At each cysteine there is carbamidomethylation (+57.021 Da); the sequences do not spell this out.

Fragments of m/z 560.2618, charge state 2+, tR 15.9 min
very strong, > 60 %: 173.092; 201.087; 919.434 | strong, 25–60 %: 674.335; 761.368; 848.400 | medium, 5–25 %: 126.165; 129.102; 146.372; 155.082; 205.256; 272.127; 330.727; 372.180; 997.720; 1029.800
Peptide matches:
* AEASSPEAETK [90%]
Modifications: none
Formula: C45H74N12O21
Calculated monoisotopic mass: 1118.5091 Da
Error: -0.1 ppm
Explained intensity: 83%
Bonds covered: 4 of 10
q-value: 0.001
Source protein: GrpE protein homolog (RvY_06042-1, A0A1D1V0Q1)
Location: 113-123
Measured neutral mass: 1118.509 Da
Fragment annotation:
* 173.092 = a(2)
* 201.087 = b(2)
* 919.434 = y(9)
* 674.335 = y(6)
* 848.400 = y(8)
* 761.368 = y(7)
* 272.127 = b(3)
* 129.102 = y(1)-H2O
* 372.180 = y(7)-H2O^2

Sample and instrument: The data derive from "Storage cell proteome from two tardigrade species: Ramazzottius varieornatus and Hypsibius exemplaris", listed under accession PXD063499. Organisms in this study: Ramazzottius varieornatus and Hypsibius exemplaris. Conditions of this sample: material: storage cells; treatment: starved 48 h. The proteins had been digested by trypsin. Spectra were recorded on Orbitrap Exploris 480 using HCD fragmentation.